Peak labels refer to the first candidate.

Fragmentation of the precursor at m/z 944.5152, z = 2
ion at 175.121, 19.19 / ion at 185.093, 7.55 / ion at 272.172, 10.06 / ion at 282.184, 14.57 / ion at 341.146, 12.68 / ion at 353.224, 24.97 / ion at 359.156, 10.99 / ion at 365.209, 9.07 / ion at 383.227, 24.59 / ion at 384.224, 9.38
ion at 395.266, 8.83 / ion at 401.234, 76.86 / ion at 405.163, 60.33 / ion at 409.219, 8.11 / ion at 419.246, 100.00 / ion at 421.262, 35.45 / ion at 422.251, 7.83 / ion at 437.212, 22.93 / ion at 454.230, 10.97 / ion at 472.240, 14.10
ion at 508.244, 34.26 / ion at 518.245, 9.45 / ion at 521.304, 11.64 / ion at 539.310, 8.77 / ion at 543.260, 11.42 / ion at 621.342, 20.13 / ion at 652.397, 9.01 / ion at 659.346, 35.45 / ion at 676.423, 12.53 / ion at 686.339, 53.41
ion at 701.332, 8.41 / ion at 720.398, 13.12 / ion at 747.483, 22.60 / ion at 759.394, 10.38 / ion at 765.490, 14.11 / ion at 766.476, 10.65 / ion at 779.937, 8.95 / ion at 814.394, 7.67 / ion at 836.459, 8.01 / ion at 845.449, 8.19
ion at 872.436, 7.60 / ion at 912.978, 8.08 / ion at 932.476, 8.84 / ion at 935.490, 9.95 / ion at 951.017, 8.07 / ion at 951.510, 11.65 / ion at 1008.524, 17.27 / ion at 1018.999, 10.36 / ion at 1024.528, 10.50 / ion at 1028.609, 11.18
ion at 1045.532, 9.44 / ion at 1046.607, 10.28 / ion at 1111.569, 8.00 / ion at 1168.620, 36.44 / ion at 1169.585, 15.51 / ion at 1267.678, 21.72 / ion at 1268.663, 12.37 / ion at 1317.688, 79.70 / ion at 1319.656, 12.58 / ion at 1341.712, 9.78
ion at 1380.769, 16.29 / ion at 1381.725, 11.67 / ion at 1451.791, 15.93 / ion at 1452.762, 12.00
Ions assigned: none
Peptide call: unidentified
Precursor neutral mass: 1887.016 Da

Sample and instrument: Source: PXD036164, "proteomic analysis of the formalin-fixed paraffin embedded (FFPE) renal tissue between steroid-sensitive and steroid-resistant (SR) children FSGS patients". The sample derives from Homo sapiens. Recorded for this sample: material: kidney biopsy, formalin-fixed paraffin-embedded; clinical group: focal segmental glomerulosclerosis (children). Digestion of the proteins employed trypsin. Spectra from Q Exactive HF, fragmentation method HCD.